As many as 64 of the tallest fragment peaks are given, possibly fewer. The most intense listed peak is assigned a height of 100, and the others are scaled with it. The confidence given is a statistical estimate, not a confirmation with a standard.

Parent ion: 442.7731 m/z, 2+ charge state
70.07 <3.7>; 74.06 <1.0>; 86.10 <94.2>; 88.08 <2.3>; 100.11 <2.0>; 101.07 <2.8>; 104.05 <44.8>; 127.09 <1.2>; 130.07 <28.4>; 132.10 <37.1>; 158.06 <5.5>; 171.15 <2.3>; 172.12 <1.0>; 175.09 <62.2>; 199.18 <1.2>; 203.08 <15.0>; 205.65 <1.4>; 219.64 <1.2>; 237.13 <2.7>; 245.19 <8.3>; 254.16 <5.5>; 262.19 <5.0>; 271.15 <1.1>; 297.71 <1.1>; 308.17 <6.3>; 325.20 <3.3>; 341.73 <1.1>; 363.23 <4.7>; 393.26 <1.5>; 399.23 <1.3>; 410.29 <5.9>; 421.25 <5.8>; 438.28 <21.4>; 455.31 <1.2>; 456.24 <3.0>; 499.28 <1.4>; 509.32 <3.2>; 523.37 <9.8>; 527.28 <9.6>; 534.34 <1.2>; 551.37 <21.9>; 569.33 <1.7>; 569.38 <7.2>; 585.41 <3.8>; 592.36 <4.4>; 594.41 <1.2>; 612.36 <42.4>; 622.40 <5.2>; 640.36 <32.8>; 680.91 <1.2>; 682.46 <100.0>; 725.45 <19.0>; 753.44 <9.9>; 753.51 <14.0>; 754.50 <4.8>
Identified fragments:
y1 +L 132.10
y2 +L 245.19
y5 +RAL 585.41
y6 +P 682.46
y6²⁺ 341.73
b2 +MA 203.08
b4 +PR 456.24
b5 +A 527.28
b6 +L 640.36
b7 +L 753.44
a2 175.09
a5 499.28
a6 612.36
a7 725.45
PR internal 254.16
APR internal 325.20
PRAL internal 438.28
PRALL internal 551.37
immonium P 70.07
immonium L/I 86.10
immonium M 104.05
Possible sequences:
1. MAPRALLL - firm, 99%
Explained intensity: 79% | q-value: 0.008 | From protein: HLA class I histocompatibility antigen, C alpha chain (HLA-C, P10321) | Taxon: Homo sapiens | Order not fixed by the main ion series: M1-A2

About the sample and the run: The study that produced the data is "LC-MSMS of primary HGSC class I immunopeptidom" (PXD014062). organism=Homo sapiens. Sample details: material: ovarian tumor tissue; clinical group: high-grade serous ovarian carcinoma; extract: MHC class I immunoprecipitated peptides (W6/32). Note that the peptides were measured with no protease digestion. Data were collected on Q Exactive HF.